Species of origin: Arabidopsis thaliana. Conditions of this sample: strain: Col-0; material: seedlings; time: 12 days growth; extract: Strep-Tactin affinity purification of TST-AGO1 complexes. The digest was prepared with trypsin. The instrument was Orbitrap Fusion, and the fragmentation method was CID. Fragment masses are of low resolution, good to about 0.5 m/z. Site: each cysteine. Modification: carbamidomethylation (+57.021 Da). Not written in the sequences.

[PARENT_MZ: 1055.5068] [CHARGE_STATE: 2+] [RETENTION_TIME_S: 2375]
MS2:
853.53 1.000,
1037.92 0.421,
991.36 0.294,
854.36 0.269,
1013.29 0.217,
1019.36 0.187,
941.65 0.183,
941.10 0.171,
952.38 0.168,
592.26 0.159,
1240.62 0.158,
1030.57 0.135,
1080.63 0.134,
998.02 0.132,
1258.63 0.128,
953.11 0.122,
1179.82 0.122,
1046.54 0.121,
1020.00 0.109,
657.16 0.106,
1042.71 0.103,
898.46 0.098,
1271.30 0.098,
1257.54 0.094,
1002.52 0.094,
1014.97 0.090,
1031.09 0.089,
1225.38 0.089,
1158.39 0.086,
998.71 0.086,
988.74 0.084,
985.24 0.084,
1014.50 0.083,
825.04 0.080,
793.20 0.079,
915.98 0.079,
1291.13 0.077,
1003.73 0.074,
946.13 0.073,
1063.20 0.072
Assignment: DMSQVNQQVQVPVSHEER
Confidence: 90%
Chemical formula: C86H140N28O32S
Theoretical neutral mass: 2108.9909 Da
Matched intensity: 42%
Bonds covered: 6 of 17
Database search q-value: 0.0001
Precursor neutral mass: 2108.999 Da
Order taken from the database: M2-Q4, V5-Q8, P12-R18
Marked peaks:
m/z 657.16: y5 or b6-18
m/z 825.04: y14^2
m/z 853.53: y7
m/z 854.36: y7 iso1
m/z 952.38: y8
m/z 998.02: y17^2
m/z 1030.57: b9
m/z 1046.54: prec-18^2
m/z 1080.63: y9
m/z 1179.82: y10
m/z 1240.62: b11-17
m/z 1257.54: b11